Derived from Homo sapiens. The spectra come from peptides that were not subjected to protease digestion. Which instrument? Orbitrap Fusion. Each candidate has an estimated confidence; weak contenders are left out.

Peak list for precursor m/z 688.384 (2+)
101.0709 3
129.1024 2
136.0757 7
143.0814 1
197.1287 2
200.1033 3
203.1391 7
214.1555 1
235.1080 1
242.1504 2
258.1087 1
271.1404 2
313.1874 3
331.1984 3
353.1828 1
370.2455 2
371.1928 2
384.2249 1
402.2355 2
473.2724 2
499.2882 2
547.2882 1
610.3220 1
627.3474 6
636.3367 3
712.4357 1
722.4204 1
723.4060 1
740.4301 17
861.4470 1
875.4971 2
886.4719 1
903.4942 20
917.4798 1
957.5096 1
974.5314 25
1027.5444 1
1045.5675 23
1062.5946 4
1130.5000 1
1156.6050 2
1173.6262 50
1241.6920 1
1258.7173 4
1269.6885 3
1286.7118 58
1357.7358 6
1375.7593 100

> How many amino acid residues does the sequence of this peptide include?
12 residues in total.

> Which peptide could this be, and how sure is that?
KQIEQLYAAQLA
Estimated confidence: 0.99

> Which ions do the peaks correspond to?
  101.0709 immonium Q
  136.0757 immonium Y
  143.0814 int AA
  200.1033 int AQ
  203.1391 y2
  214.1555 int QI-28
  235.1080 int YA
  242.1504 int QI
  258.1087 int EQ
  271.1404 int AAQ
  313.1874 y3-18
  331.1984 y3
  353.1828 int QIE-18
  370.2455 b3
  371.1928 int QIE
  384.2249 y4-18
  402.2355 y4
  473.2724 y5
  499.2882 b4
  610.3220 b5-17
  627.3474 b5
  636.3367 y6
  712.4357 a6
  722.4204 b6-18
  723.4060 b6-17
  740.4301 b6
  875.4971 a7
  886.4719 b7-17
  903.4942 b7
  957.5096 b8-17
  974.5314 b8
  1045.5675 b9
  1156.6050 b10-17
  1173.6262 b10
  1258.7173 a11
  1269.6885 b11-17
  1286.7118 b11
  1375.7593 precursor

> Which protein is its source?
Transcription factor SOX-6 (SOX6, P35712), residues 364 to 375.

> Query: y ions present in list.
y2, y3, y4, y5 and y6.

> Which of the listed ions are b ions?
b3, b4, b5, b6, b7, b8, b9, b10 and b11.